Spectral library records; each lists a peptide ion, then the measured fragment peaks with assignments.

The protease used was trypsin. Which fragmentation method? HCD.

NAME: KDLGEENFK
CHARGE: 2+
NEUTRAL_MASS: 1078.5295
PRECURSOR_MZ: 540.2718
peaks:
151.041(0.15)  167.033(0.11)
167.055(0.17)  169.052(0.15)
175.119(0.09)  183.113(0.09)
187.071(0.25) [GE internal]  199.108(0.11) [b4-NH3^2+]
201.123(0.22) [DL-CO internal]  209.092(0.11)
225.060(0.08)  226.118(0.30) [b2-H2O]
227.102(0.23) [b2-NH3]  229.118(0.14) [DL internal]
233.128(0.09)  234.123(0.11)
244.092(0.13) [EN internal]  244.129(0.21) [b2]
244.165(0.10)  276.170(0.12) [y2-H2O]
283.048(0.26)  285.048(0.08)
286.139(0.09) [DLG internal]  294.181(0.37) [y2]
299.061(0.19)  300.061(0.28)
301.058(0.89)  303.056(0.36)
316.113(0.11) [GEE internal]  339.201(0.08) [b3-H2O]
346.974(0.12)  347.973(0.07)
348.971(0.09)  357.213(0.15) [b3]
363.024(0.12)  391.197(0.12) [y3-NH3]
408.223(0.26) [y3]  409.539(0.11)
409.875(0.08)  417.034(0.11)
418.034(0.13)  419.032(0.40)
439.891(0.08)  445.566(0.27)
445.900(0.09)  507.102(0.55)
519.254(0.09) [y4-H2O]  523.136(0.35)
531.264(0.14) [prec-H2O^2+]  531.759(0.62) [prec-NH3^2+]
533.593(0.09)  537.267(0.23) [y4]
610.823(0.08)  613.804(0.41)
615.814(0.11)  666.306(0.09) [y5]
678.836(0.12)  723.329(0.63) [y6]
769.332(0.13) [b7-NH3]  786.360(0.14) [b7]
836.413(0.54) [y7]  933.430(0.09) [b8]
934.422(0.15) [y8-NH3]  951.441(1.00) [y8]
//
Match confidence: very strong, 99%